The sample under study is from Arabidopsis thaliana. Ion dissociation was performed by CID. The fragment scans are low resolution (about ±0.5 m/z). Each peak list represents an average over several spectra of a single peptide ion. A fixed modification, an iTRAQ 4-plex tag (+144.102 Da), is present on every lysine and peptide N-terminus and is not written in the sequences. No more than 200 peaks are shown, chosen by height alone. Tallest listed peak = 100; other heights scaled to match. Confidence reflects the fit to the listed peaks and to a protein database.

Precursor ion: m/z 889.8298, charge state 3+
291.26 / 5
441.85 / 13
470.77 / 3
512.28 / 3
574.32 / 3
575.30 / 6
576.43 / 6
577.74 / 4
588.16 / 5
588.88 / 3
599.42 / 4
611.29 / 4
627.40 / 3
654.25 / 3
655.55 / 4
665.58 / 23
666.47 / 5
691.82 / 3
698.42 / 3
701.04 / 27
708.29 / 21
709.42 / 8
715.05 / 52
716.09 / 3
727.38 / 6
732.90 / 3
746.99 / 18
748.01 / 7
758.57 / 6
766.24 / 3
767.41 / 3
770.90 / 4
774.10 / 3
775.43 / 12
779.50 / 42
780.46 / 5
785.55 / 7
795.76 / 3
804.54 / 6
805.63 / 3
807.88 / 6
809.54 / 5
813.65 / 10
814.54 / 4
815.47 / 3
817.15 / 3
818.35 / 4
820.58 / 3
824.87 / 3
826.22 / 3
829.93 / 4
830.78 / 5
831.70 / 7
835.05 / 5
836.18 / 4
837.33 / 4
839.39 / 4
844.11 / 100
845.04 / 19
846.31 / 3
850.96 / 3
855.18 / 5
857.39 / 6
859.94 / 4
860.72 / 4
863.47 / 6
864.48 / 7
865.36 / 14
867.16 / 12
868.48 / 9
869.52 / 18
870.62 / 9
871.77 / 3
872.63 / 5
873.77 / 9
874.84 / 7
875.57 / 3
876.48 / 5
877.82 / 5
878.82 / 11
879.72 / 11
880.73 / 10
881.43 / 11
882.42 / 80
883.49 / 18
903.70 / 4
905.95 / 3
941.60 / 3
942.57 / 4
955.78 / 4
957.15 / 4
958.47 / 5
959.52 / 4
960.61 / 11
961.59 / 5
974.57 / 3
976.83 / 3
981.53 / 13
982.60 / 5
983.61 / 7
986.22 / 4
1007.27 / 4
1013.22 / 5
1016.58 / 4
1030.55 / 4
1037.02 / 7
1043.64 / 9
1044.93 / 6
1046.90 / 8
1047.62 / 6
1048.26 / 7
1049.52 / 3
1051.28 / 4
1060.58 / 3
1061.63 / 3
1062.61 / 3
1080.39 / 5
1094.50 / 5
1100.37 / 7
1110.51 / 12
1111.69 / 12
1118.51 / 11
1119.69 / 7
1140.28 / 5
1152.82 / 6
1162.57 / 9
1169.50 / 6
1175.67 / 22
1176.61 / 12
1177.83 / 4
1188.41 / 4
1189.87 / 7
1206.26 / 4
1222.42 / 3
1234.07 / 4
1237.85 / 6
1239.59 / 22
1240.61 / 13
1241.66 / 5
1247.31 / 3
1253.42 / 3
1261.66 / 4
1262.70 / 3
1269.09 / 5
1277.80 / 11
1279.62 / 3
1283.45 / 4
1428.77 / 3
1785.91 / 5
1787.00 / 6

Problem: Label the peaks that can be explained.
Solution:
575.30	y4
882.42	y7 +PPI
441.85	y7++
981.53	y8 +V
1110.51	y9 +E
1239.59	y10 +E
746.99	y13++ +PGV
775.43	y14++ +G
813.65	b5
960.61	b6 +F
1061.63	b7 +T
1118.51	b8 +G
1175.67	b9 +G
665.58	b11++ +PG
1428.77	b12 +V
715.05	b12++
779.50	b13++ +E
844.11	b14++ +E
1785.91	b15 +V
767.41	y6-H2O
865.36	y7-NH3
1043.64	b7-H2O
814.54	b5 13C
883.49	y7 13C
961.59	b6 13C
982.60	y8 13C
1119.69	b8 13C
1176.61	b9 13C
1240.61	y10 13C
1787.00	b15 13C

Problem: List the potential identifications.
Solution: KLSPVFTGGPGVEEVPPIWVDR - 99%

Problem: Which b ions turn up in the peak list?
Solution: b5, b6, b7, b8, b9, b11, b12, b13, b14 and b15.